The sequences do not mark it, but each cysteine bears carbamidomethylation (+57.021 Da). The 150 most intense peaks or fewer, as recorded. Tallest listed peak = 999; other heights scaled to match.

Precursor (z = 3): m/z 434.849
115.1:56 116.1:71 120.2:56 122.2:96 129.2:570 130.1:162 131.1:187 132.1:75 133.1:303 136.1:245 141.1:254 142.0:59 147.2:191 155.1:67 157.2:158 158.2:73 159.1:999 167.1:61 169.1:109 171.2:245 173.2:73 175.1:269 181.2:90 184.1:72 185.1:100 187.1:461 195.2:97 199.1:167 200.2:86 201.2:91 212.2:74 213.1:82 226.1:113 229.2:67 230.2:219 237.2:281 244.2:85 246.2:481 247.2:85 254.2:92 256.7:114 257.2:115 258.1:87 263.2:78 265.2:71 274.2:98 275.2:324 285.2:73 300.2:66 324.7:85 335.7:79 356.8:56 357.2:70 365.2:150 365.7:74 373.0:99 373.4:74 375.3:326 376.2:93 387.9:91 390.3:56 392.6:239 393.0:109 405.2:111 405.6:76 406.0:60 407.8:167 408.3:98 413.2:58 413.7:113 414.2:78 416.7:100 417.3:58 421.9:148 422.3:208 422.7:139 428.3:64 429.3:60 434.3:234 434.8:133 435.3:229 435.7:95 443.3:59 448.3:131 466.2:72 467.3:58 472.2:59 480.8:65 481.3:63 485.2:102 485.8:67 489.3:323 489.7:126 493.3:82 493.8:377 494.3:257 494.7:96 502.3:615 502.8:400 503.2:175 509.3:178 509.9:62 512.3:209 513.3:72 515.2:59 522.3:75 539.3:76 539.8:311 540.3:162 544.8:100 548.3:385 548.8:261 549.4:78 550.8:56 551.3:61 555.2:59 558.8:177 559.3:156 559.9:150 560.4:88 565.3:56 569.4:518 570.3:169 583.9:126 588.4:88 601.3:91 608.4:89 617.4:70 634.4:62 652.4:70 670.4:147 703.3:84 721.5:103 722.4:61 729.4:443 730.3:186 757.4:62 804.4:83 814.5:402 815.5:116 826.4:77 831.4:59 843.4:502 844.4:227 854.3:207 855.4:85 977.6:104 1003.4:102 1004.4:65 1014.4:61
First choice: DALCNCGHEAR 99%
Chemical formula: C49H79N19O19S2
Calculated monoisotopic mass: 1301.5241 Da
Matched intensity: 32%
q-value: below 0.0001
Organism: Nitrosopumilus maritimus
Neutral mass: 1301.525 Da
Ions assigned:
157.2,y1-H2O
159.1,a2
169.1,b2-H2O
175.1,y1
187.1,b2
229.2,y2-NH3
246.2,y2
285.2,y5++
300.2,b3
357.2,y3-H2O
365.2,y6++
375.3,y3
376.2,y3 M+1
422.3,y7++
494.3,y4-H2O
502.3,y8++
512.3,y4
513.3,y4 M+1
558.8,y9++
569.4,y5
570.3,y5 M+1
729.4,y6
730.3,y6 M+1
843.4,y7
844.4,y7 M+1
1003.4,y8
1004.4,y8 M+1

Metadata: Organism(s): Nitrosopumilus maritimus SCM1. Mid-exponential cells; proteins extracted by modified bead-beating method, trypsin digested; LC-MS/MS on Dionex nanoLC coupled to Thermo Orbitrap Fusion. Proteolysis: trypsin. Analysis was carried out on Orbitrap Fusion. Expect fragment mass errors of up to 0.5 m/z.